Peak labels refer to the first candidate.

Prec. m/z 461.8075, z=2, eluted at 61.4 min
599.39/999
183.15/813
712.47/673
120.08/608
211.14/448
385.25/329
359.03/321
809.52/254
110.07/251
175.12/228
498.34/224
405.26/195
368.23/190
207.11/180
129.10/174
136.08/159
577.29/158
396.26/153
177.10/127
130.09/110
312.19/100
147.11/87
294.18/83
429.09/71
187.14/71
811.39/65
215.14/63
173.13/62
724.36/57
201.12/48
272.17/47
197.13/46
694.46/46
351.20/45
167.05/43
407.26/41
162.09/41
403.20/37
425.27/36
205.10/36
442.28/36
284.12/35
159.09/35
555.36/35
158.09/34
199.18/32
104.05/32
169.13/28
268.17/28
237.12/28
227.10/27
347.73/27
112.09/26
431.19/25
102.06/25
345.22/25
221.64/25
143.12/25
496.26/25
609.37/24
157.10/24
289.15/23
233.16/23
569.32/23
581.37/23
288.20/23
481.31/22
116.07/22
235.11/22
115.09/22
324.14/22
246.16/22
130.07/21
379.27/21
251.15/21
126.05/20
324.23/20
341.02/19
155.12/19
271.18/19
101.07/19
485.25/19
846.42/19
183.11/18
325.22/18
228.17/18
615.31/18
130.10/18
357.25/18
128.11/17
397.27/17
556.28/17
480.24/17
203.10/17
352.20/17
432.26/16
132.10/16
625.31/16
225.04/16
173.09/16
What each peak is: y1+ +R (175.12), y2+ +I (288.20), y3+ +P (385.25), y4+ +L (498.34), y5+ +T (599.39), y6+ +L (712.47), y7+ +P (809.52), y7++ (405.26), b2+ +LP (211.14), b3+ +L (324.23), b4+ +T (425.27), y1-NH3+ (158.09), y2-NH3+ (271.18), y3-NH3+ (368.23), y4-NH3+ (481.31), y5-H2O+ (581.37), y6-H2O+ (694.46), y6-H2O++ (347.73), y7-H2O++ (396.26), b4-H2O+ (407.26), a2+ (183.15), int(LT-CO) (187.14), int(LT-H2O) (197.13), int(LT) (215.14), int(PLT-H2O) (294.18), int(PLT) (312.19), imm. R-NH3 (112.09)
Sequence: LPLTLPIR
Reliability: confident
Mods: none
Theoretical neutral mass: 921.6011 Da
Explained intensity: 57%
Bond coverage: 7 of 7
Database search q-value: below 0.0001
From protein: GH10944p (EG:22E5.7, Q9W531)
Species: Drosophila melanogaster
Measured neutral mass: 921.600 Da
Order not shown by the fragments: none

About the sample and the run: Organism: Drosophila melanogaster. Proteolysis was carried out with trypsin. Measured on Q Exactive (HCD).